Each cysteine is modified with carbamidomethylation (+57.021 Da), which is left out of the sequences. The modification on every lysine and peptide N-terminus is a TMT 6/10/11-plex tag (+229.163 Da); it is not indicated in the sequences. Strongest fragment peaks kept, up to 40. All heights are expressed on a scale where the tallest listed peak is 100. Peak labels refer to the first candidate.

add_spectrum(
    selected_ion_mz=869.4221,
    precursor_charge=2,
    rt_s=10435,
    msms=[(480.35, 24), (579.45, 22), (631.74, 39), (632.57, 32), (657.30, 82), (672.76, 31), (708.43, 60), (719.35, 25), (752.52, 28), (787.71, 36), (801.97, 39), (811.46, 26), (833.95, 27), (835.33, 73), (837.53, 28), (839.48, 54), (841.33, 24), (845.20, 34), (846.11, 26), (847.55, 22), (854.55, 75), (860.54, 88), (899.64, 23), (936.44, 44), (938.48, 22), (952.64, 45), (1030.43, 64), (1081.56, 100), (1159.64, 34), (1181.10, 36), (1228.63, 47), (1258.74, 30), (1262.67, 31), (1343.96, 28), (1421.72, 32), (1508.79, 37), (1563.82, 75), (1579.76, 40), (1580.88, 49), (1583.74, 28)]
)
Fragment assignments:
y5+ 657.30
y7+ +LE 899.64
y8+ +M 1030.43
y9+ +E 1159.64
y10+ +V 1258.74
y11+ +Y 1421.72
b2+ +SY 480.35
b3+ +V 579.45
b4+ +E 708.43
b5+ +M 839.48
b6+ +L 952.64
b7+ +E 1081.56
b8+ +F 1228.63
b11+ +YGD 1563.82
a5+ 811.46
p-H2O++ 860.54
Top hit: SYVEMLEFYGDR 99%
Chemical formula: C76[13C]4H117N16[15N]O24S
Calculated monoisotopic mass: 1736.8283 Da
Precursor error: +0.8 ppm
Bond coverage: 9 of 11
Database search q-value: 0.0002
Source protein: TATA box-binding protein-associated factor RNA polymerase I subunit A (TAF1A, Q15573)
Protein positions: 242-253
Measured neutral mass: 1736.830 Da

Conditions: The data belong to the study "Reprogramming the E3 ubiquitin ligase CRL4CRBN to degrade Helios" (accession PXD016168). The origin of the sample is Homo sapiens. The study develops small-molecule molecular glues that reprogram the CRL4-CRBN E3 ligase to degrade the Treg transcription factor Helios. Global proteomics in Jurkat cells treated with DMSO (triplicate) or 1 µM of compound ALV1 or ALV2 for 4 hours assesses degradation selectivity, with all conditions multiplexed in one TMT 11-plex pool analysed as 24 fractions. Digestion was done with trypsin. Note that the data were acquired on Orbitrap Fusion Lumos with CID fragmentation. Fragments were measured at unit resolution, so match them within 0.5 m/z.